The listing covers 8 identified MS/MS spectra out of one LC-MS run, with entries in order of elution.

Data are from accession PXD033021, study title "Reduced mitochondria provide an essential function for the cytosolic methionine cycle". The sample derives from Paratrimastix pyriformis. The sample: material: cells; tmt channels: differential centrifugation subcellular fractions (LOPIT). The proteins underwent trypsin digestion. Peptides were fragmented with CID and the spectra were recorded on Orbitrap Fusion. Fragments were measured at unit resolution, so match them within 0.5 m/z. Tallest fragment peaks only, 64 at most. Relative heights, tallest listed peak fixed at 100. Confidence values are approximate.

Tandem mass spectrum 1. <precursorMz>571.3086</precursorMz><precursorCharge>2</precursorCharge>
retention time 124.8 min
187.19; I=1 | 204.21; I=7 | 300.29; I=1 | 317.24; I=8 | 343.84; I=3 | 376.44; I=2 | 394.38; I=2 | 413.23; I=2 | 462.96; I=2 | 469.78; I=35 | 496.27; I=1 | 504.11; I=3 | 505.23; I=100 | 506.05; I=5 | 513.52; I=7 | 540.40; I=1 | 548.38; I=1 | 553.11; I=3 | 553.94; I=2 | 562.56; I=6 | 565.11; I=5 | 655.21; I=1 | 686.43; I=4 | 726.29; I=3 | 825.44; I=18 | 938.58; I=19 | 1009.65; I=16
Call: [TMT6plex]-FYDAVLAN
Est. probability: 99%
Intensity explained: 30%
Fragment matches:
187.19; I=1 = none | 204.21; I=7 = y2 | 300.29; I=1 = none | 317.24; I=8 = y3 | 343.84; I=3 = none | 376.44; I=2 = none | 394.38; I=2 = none | 413.23; I=2 = none | 462.96; I=2 = none | 469.78; I=35 = none | 496.27; I=1 = none | 504.11; I=3 = none | 505.23; I=100 = none | 506.05; I=5 = none | 513.52; I=7 = none | 540.40; I=1 = b2 | 548.38; I=1 = none | 553.11; I=3 = none | 553.94; I=2 = none | 562.56; I=6 = precursor-H2O(2+) | 565.11; I=5 = none | 655.21; I=1 = none | 686.43; I=4 = none | 726.29; I=3 = b4 | 825.44; I=18 = b5 | 938.58; I=19 = b6 | 1009.65; I=16 = b7

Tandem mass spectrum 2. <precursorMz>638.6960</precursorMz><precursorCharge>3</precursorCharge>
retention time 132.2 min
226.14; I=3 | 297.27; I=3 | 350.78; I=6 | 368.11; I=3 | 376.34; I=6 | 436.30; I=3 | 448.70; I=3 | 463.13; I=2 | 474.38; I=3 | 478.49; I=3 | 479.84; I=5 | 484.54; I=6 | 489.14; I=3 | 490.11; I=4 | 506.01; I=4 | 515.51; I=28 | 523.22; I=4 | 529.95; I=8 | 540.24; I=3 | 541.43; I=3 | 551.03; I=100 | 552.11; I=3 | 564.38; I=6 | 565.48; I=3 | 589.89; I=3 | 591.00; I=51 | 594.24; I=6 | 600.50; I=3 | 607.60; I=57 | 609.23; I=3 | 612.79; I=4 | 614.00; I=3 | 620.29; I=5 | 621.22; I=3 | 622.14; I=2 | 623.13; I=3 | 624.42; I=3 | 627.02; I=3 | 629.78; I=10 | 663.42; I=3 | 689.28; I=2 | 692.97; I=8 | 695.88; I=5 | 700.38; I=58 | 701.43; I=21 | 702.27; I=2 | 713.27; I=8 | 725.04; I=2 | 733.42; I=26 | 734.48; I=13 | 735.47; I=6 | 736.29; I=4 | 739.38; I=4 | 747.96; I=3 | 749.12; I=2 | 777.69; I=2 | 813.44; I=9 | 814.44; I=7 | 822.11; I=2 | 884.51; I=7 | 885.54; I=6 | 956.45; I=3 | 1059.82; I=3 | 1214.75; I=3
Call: [TMT6plex]-FTAALPQAALPLAEDR picked at isotope +1
Est. probability: 90%
Intensity explained: 65%
Fragment matches:
226.14; I=3 = none | 297.27; I=3 = none | 350.78; I=6 = none | 368.11; I=3 = none | 376.34; I=6 = none | 436.30; I=3 = none | 448.70; I=3 = none | 463.13; I=2 = none | 474.38; I=3 = none | 478.49; I=3 = none | 479.84; I=5 = none | 484.54; I=6 = none | 489.14; I=3 = none | 490.11; I=4 = none | 506.01; I=4 = none | 515.51; I=28 = b8(2+) | 523.22; I=4 = none | 529.95; I=8 = none | 540.24; I=3 = none | 541.43; I=3 = none | 551.03; I=100 = b9(2+) | 552.11; I=3 = none | 564.38; I=6 = none | 565.48; I=3 = none | 589.89; I=3 = none | 591.00; I=51 = y11(2+) | 594.24; I=6 = none | 600.50; I=3 = none | 607.60; I=57 = b10(2+) | 609.23; I=3 = none | 612.79; I=4 = none | 614.00; I=3 = none | 620.29; I=5 = b4 | 621.22; I=3 = none | 622.14; I=2 = none | 623.13; I=3 = none | 624.42; I=3 = none | 627.02; I=3 = none | 629.78; I=10 = none | 663.42; I=3 = none | 689.28; I=2 = none | 692.97; I=8 = none | 695.88; I=5 = none | 700.38; I=58 = y6 | 701.43; I=21 = y6 13C | 702.27; I=2 = none | 713.27; I=8 = none | 725.04; I=2 = none | 733.42; I=26 = b5 | 734.48; I=13 = b5 13C | 735.47; I=6 = none | 736.29; I=4 = none | 739.38; I=4 = none | 747.96; I=3 = b13(2+) | 749.12; I=2 = none | 777.69; I=2 = none | 813.44; I=9 = y7 | 814.44; I=7 = none | 822.11; I=2 = none | 884.51; I=7 = y8 | 885.54; I=6 = none | 956.45; I=3 = none | 1059.82; I=3 = none | 1214.75; I=3 = none

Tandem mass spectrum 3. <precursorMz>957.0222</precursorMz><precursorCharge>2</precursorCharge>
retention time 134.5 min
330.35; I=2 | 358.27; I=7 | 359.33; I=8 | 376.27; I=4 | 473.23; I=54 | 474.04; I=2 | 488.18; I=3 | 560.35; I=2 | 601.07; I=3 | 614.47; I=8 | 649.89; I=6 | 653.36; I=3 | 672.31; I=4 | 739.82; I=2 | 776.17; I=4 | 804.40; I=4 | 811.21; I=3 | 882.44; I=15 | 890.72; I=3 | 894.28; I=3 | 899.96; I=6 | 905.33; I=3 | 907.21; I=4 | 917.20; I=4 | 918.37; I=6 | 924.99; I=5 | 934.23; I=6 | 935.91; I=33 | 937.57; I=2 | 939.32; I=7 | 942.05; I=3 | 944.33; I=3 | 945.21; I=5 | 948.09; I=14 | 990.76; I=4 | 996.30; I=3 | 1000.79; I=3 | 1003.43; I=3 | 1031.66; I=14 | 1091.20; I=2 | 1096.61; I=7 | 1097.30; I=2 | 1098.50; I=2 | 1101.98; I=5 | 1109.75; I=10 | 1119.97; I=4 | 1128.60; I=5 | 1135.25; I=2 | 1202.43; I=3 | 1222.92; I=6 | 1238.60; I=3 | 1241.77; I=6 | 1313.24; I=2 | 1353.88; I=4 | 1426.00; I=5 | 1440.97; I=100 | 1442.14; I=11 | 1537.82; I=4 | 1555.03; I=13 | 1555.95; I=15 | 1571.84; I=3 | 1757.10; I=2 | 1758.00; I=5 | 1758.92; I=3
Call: [TMT6plex]-QN[Deamidated]SMLGGLPIAIEPSR
Est. probability: 99%
Intensity explained: 64%
Fragment matches:
330.35; I=2 = a1 | 358.27; I=7 = b1 | 359.33; I=8 = y3 | 376.27; I=4 = none | 473.23; I=54 = b2 | 474.04; I=2 = b2 13C | 488.18; I=3 = y4 | 560.35; I=2 = b3 | 601.07; I=3 = none | 614.47; I=8 = none | 649.89; I=6 = none | 653.36; I=3 = none | 672.31; I=4 = y6 | 739.82; I=2 = none | 776.17; I=4 = none | 804.40; I=4 = b5 | 811.21; I=3 = none | 882.44; I=15 = y8 | 890.72; I=3 = a7 | 894.28; I=3 = none | 899.96; I=6 = none | 905.33; I=3 = none | 907.21; I=4 = none | 917.20; I=4 = none | 918.37; I=6 = b7 | 924.99; I=5 = none | 934.23; I=6 = none | 935.91; I=33 = none | 937.57; I=2 = none | 939.32; I=7 = none | 942.05; I=3 = none | 944.33; I=3 = none | 945.21; I=5 = none | 948.09; I=14 = precursor-H2O(2+) | 990.76; I=4 = none | 996.30; I=3 = none | 1000.79; I=3 = none | 1003.43; I=3 = none | 1031.66; I=14 = b8 | 1091.20; I=2 = none | 1096.61; I=7 = none | 1097.30; I=2 = none | 1098.50; I=2 = none | 1101.98; I=5 = none | 1109.75; I=10 = y11 | 1119.97; I=4 = none | 1128.60; I=5 = b9 | 1135.25; I=2 = none | 1202.43; I=3 = none | 1222.92; I=6 = y12 | 1238.60; I=3 = none | 1241.77; I=6 = b10 | 1313.24; I=2 = none | 1353.88; I=4 = y13 | 1426.00; I=5 = b12 | 1440.97; I=100 = y14 | 1442.14; I=11 = y14 13C | 1537.82; I=4 = none | 1555.03; I=13 = b13 | 1555.95; I=15 = y15 | 1571.84; I=3 = none | 1757.10; I=2 = none | 1758.00; I=5 = none | 1758.92; I=3 = none

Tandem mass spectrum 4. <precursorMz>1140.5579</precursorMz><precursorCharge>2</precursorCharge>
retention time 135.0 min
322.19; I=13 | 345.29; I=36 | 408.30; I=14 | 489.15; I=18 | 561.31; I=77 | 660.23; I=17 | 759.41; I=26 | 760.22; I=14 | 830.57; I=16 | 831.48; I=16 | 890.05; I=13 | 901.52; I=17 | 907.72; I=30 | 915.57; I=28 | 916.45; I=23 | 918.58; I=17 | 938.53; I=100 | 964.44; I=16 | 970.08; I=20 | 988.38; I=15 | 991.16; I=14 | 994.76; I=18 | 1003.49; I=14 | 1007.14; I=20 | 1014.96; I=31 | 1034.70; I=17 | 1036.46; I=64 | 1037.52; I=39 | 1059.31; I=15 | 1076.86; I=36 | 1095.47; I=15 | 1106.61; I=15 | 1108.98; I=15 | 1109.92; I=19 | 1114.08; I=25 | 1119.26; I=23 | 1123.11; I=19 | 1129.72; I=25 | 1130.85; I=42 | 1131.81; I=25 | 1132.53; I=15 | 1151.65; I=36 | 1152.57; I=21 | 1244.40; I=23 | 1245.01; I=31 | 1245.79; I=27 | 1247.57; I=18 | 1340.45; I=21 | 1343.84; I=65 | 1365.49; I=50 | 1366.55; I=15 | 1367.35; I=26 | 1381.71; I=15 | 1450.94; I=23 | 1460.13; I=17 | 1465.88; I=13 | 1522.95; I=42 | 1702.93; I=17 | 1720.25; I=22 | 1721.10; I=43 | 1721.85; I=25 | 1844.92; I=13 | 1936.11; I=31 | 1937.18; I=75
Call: [TMT6plex]-N[Deamidated]TDVVAALDDEQC[Carbamidomethyl]MSIIR
Est. probability: 98%
Intensity explained: 31%
Fragment matches:
322.19; I=13 = none | 345.29; I=36 = b1 | 408.30; I=14 = none | 489.15; I=18 = none | 561.31; I=77 = b3 | 660.23; I=17 = b4 | 759.41; I=26 = b5 | 760.22; I=14 = b5 13C | 830.57; I=16 = b6 | 831.48; I=16 = none | 890.05; I=13 = none | 901.52; I=17 = b7 | 907.72; I=30 = y7 | 915.57; I=28 = none | 916.45; I=23 = none | 918.58; I=17 = none | 938.53; I=100 = none | 964.44; I=16 = none | 970.08; I=20 = none | 988.38; I=15 = none | 991.16; I=14 = none | 994.76; I=18 = none | 1003.49; I=14 = none | 1007.14; I=20 = none | 1014.96; I=31 = b8 | 1034.70; I=17 = none | 1036.46; I=64 = y8 | 1037.52; I=39 = y8 13C | 1059.31; I=15 = none | 1076.86; I=36 = none | 1095.47; I=15 = none | 1106.61; I=15 = none | 1108.98; I=15 = none | 1109.92; I=19 = none | 1114.08; I=25 = none | 1119.26; I=23 = none | 1123.11; I=19 = none | 1129.72; I=25 = b9 | 1130.85; I=42 = none | 1131.81; I=25 = none | 1132.53; I=15 = none | 1151.65; I=36 = y9 | 1152.57; I=21 = y9 13C | 1244.40; I=23 = none | 1245.01; I=31 = none | 1245.79; I=27 = none | 1247.57; I=18 = none | 1340.45; I=21 = none | 1343.84; I=65 = none | 1365.49; I=50 = none | 1366.55; I=15 = none | 1367.35; I=26 = none | 1381.71; I=15 = none | 1450.94; I=23 = y12 | 1460.13; I=17 = none | 1465.88; I=13 = none | 1522.95; I=42 = none | 1702.93; I=17 = y15-NH3 | 1720.25; I=22 = none | 1721.10; I=43 = none | 1721.85; I=25 = none | 1844.92; I=13 = none | 1936.11; I=31 = y17 | 1937.18; I=75 = none

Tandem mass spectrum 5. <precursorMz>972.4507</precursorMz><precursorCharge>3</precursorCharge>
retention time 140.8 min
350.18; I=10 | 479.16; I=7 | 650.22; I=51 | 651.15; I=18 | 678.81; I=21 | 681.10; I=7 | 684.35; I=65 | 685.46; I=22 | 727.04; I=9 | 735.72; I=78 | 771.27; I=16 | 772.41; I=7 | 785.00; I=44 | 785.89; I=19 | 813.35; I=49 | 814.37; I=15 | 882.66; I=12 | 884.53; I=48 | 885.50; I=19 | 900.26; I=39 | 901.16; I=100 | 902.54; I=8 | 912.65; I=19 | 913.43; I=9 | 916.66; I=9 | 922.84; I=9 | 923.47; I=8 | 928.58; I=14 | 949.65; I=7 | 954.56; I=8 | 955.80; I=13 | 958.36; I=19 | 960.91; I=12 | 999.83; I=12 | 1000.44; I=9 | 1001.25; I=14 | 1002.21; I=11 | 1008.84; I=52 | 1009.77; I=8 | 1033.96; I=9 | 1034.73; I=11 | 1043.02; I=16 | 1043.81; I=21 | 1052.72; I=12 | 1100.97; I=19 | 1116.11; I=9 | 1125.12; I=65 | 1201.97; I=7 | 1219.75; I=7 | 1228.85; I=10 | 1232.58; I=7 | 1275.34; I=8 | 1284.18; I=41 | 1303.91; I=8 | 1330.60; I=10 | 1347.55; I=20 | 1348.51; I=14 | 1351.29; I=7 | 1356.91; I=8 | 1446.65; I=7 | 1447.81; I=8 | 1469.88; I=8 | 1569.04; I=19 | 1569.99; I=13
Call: [TMT6plex]-NQLVSLSEQQLVDC[Carbamidomethyl]ATSYGNEGC[Carbamidomethyl]N
Est. probability: 99%
Intensity explained: 57%
Fragment matches:
350.18; I=10 = y3 | 479.16; I=7 = y4 | 650.22; I=51 = y6 | 651.15; I=18 = y6 13C | 678.81; I=21 = none | 681.10; I=7 = none | 684.35; I=65 = b4 | 685.46; I=22 = b4 13C | 727.04; I=9 = none | 735.72; I=78 = b11(2+) | 771.27; I=16 = b5 or y14-H2O(2+) | 772.41; I=7 = none | 785.00; I=44 = b12(2+) | 785.89; I=19 = none | 813.35; I=49 = y7 | 814.37; I=15 = y7 13C | 882.66; I=12 = none | 884.53; I=48 = b6 | 885.50; I=19 = b6 13C | 900.26; I=39 = y8 | 901.16; I=100 = none | 902.54; I=8 = none | 912.65; I=19 = none | 913.43; I=9 = none | 916.66; I=9 = none | 922.84; I=9 = b14(2+) | 923.47; I=8 = none | 928.58; I=14 = none | 949.65; I=7 = none | 954.56; I=8 = b7-NH3 | 955.80; I=13 = none | 958.36; I=19 = b15(2+) | 960.91; I=12 = none | 999.83; I=12 = none | 1000.44; I=9 = none | 1001.25; I=14 = y9 | 1002.21; I=11 = y9 13C | 1008.84; I=52 = b16(2+) | 1009.77; I=8 = none | 1033.96; I=9 = none | 1034.73; I=11 = none | 1043.02; I=16 = b17-H2O(2+) | 1043.81; I=21 = none | 1052.72; I=12 = none | 1100.97; I=19 = none | 1116.11; I=9 = none | 1125.12; I=65 = none | 1201.97; I=7 = none | 1219.75; I=7 = none | 1228.85; I=10 = b9 | 1232.58; I=7 = y11 | 1275.34; I=8 = none | 1284.18; I=41 = none | 1303.91; I=8 = none | 1330.60; I=10 = none | 1347.55; I=20 = y12 | 1348.51; I=14 = y12 13C | 1351.29; I=7 = none | 1356.91; I=8 = b10 | 1446.65; I=7 = y13 | 1447.81; I=8 = none | 1469.88; I=8 = b11 | 1569.04; I=19 = b12 | 1569.99; I=13 = b12 13C

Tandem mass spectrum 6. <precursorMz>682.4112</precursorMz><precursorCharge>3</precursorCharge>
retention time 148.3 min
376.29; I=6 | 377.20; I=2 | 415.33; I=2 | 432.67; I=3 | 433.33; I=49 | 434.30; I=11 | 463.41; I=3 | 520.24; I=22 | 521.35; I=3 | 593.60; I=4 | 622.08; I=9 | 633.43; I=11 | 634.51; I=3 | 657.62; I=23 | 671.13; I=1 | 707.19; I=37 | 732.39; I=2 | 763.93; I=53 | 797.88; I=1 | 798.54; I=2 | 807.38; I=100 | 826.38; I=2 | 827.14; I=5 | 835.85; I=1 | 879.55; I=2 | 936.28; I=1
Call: [TMT6plex]-QLSPAQALFGAVISGK[TMT6plex]
Est. probability: 90%
Intensity explained: 94%
Fragment matches:
376.29; I=6 = y1 | 377.20; I=2 = y1 13C | 415.33; I=2 = none | 432.67; I=3 = none | 433.33; I=49 = y2 | 434.30; I=11 = y2 13C | 463.41; I=3 = b7(2+) | 520.24; I=22 = y3 | 521.35; I=3 = y3 13C | 593.60; I=4 = b9(2+) | 622.08; I=9 = b10(2+) | 633.43; I=11 = y4 | 634.51; I=3 = y4 13C | 657.62; I=23 = b11(2+) | 671.13; I=1 = none | 707.19; I=37 = b12(2+) | 732.39; I=2 = none | 763.93; I=53 = b13(2+) | 797.88; I=1 = none | 798.54; I=2 = none | 807.38; I=100 = b14(2+) | 826.38; I=2 = none | 827.14; I=5 = none | 835.85; I=1 = none | 879.55; I=2 = none | 936.28; I=1 = none

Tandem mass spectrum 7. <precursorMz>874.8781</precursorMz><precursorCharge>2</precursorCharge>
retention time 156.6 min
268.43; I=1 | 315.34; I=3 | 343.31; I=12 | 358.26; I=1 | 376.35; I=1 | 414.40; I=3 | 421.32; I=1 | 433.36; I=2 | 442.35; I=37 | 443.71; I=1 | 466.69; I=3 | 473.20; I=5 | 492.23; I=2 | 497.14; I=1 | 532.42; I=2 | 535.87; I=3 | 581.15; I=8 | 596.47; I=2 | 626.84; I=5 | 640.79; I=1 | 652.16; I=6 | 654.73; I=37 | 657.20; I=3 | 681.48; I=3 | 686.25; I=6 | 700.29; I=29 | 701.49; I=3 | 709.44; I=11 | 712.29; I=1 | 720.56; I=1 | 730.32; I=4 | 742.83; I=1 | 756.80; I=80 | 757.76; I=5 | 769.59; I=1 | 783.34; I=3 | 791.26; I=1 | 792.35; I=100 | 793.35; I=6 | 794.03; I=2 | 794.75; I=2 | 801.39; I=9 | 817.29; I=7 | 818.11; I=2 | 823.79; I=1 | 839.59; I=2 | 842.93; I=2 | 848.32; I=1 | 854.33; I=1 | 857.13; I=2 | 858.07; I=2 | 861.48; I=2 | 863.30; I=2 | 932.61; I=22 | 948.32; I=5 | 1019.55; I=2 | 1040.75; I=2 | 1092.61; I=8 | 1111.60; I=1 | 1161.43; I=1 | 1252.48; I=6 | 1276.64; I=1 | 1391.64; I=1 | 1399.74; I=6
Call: [TMT6plex]-QDPC[Carbamidomethyl]AMC[Carbamidomethyl]C[Carbamidomethyl]FLAF
Est. probability: 90%
Intensity explained: 16%
Fragment matches:
268.43; I=1 = none | 315.34; I=3 = none | 343.31; I=12 = none | 358.26; I=1 = none | 376.35; I=1 = none | 414.40; I=3 = none | 421.32; I=1 = none | 433.36; I=2 = none | 442.35; I=37 = none | 443.71; I=1 = none | 466.69; I=3 = none | 473.20; I=5 = b2 | 492.23; I=2 = none | 497.14; I=1 = none | 532.42; I=2 = none | 535.87; I=3 = none | 581.15; I=8 = none | 596.47; I=2 = none | 626.84; I=5 = none | 640.79; I=1 = none | 652.16; I=6 = none | 654.73; I=37 = none | 657.20; I=3 = y5 | 681.48; I=3 = none | 686.25; I=6 = none | 700.29; I=29 = none | 701.49; I=3 = none | 709.44; I=11 = none | 712.29; I=1 = none | 720.56; I=1 = none | 730.32; I=4 = b4 | 742.83; I=1 = none | 756.80; I=80 = none | 757.76; I=5 = none | 769.59; I=1 = none | 783.34; I=3 = b5-H2O | 791.26; I=1 = none | 792.35; I=100 = none | 793.35; I=6 = none | 794.03; I=2 = none | 794.75; I=2 = none | 801.39; I=9 = b5 | 817.29; I=7 = y6 | 818.11; I=2 = y6 13C | 823.79; I=1 = none | 839.59; I=2 = none | 842.93; I=2 = none | 848.32; I=1 = none | 854.33; I=1 = none | 857.13; I=2 = none | 858.07; I=2 = none | 861.48; I=2 = none | 863.30; I=2 = none | 932.61; I=22 = b6 | 948.32; I=5 = y7 | 1019.55; I=2 = none | 1040.75; I=2 = none | 1092.61; I=8 = b7 | 1111.60; I=1 = none | 1161.43; I=1 = none | 1252.48; I=6 = b8 | 1276.64; I=1 = none | 1391.64; I=1 = none | 1399.74; I=6 = b9

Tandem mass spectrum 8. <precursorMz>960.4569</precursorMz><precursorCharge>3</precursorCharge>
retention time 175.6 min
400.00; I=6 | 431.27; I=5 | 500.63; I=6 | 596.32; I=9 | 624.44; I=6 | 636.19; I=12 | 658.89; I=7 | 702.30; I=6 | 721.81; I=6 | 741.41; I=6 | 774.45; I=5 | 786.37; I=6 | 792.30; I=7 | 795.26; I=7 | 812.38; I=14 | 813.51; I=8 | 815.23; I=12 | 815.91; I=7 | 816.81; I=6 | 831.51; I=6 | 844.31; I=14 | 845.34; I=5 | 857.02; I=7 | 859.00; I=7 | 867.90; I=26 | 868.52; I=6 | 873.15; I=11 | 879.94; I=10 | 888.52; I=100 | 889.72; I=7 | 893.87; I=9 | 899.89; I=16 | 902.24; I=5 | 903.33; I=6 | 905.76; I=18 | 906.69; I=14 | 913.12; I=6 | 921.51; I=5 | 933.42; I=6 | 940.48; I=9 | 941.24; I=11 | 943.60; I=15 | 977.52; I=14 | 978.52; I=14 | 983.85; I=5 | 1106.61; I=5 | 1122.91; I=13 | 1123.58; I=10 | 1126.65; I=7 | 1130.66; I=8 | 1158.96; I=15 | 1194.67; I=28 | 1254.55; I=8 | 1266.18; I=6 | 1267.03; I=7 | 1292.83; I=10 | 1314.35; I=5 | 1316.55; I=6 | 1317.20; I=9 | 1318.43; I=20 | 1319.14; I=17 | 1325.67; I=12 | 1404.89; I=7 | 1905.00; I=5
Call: [TMT6plex]-AAQWESLDDASGQWQPMLAAEQAF
Est. probability: 90%
Intensity explained: 11%
Fragment matches:
400.00; I=6 = none | 431.27; I=5 = none | 500.63; I=6 = none | 596.32; I=9 = none | 624.44; I=6 = none | 636.19; I=12 = y6 | 658.89; I=7 = none | 702.30; I=6 = none | 721.81; I=6 = b12-H2O(2+) | 741.41; I=6 = none | 774.45; I=5 = none | 786.37; I=6 = none | 792.30; I=7 = none | 795.26; I=7 = none | 812.38; I=14 = none | 813.51; I=8 = none | 815.23; I=12 = b5 | 815.91; I=7 = none | 816.81; I=6 = none | 831.51; I=6 = none | 844.31; I=14 = none | 845.34; I=5 = none | 857.02; I=7 = none | 859.00; I=7 = none | 867.90; I=26 = none | 868.52; I=6 = none | 873.15; I=11 = none | 879.94; I=10 = none | 888.52; I=100 = none | 889.72; I=7 = none | 893.87; I=9 = none | 899.89; I=16 = none | 902.24; I=5 = b6 | 903.33; I=6 = none | 905.76; I=18 = none | 906.69; I=14 = none | 913.12; I=6 = none | 921.51; I=5 = none | 933.42; I=6 = none | 940.48; I=9 = none | 941.24; I=11 = none | 943.60; I=15 = none | 977.52; I=14 = y9 | 978.52; I=14 = none | 983.85; I=5 = none | 1106.61; I=5 = none | 1122.91; I=13 = b18(2+) | 1123.58; I=10 = none | 1126.65; I=7 = none | 1130.66; I=8 = b8 | 1158.96; I=15 = none | 1194.67; I=28 = none | 1254.55; I=8 = none | 1266.18; I=6 = none | 1267.03; I=7 = none | 1292.83; I=10 = none | 1314.35; I=5 = none | 1316.55; I=6 = b10 | 1317.20; I=9 = none | 1318.43; I=20 = none | 1319.14; I=17 = none | 1325.67; I=12 = none | 1404.89; I=7 = none | 1905.00; I=5 = none